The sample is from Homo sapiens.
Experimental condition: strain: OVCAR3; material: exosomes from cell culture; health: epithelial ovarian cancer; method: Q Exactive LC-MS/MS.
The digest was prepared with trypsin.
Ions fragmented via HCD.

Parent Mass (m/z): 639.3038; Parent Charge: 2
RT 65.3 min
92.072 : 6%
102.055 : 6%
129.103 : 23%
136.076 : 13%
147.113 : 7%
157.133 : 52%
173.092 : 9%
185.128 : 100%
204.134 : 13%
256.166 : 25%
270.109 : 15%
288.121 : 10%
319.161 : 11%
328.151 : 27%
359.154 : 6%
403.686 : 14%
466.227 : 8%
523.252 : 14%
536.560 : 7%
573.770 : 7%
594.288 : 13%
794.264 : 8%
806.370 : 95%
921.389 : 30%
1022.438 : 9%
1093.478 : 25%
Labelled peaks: y1-18 = 129.103, y1 = 147.113, a2 = 157.133, int(AT) = 173.092, b2 = 185.128, y2 = 204.134, b3 = 256.166, int(ATD-18) = 270.109, int(ATD) = 288.121, y3 = 319.161, int(AATD) = 359.154, y8^2 = 403.686, y4 = 466.227, y5 = 523.252, y6 = 594.288, y8 = 806.370, y9 = 921.389, y10 = 1022.438, y11 = 1093.478
Candidate sequences: {"LAATDPDAGFN[+0.9840]GK": "very high, 99%"}
Modifications: deamidation on N11
Calculated mass: 1276.5935 Da
From protein: Protocadherin Fat 2 (FAT2, Q9NYQ8)
Location: 737-749
Protein's organism: Homo sapiens
Precursor neutral mass: 1276.593 Da
Order taken from the database: L1-A2, P6-D7